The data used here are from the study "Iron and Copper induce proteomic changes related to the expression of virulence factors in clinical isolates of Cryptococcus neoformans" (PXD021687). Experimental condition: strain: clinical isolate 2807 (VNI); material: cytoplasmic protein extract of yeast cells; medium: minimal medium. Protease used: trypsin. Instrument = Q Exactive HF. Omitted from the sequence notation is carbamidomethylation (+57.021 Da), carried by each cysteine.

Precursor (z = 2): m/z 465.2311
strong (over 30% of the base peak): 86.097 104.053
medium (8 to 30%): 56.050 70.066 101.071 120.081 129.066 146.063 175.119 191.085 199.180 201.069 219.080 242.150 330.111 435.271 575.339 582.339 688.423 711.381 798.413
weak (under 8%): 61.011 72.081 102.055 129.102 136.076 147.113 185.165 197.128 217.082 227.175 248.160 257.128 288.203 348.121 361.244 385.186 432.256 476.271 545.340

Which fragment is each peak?
86.097 → imm(L/I)
102.055 → imm(E)
104.053 → imm(M)
120.081 → imm(F)
175.119 → y(1)
191.085 → a(2)
201.069 → b(2)-H2O
217.082 → internal-SE
219.080 → b(2)
288.203 → y(2)
330.111 → b(3)-H2O
348.121 → b(3)
435.271 → y(3)
582.339 → y(4)
711.381 → y(5)
798.413 → y(6)

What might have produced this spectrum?
MSEFFLR
Match probability: 0.99
Further peaks fit a co-eluting peptide: GALLVDLTK [z=2] - b(2) 129.066, y(1) 147.113, b(3) 242.150, y(2) 248.160, y(3) 361.244, y(4) 476.271, y(5) 575.339, y(6) 688.423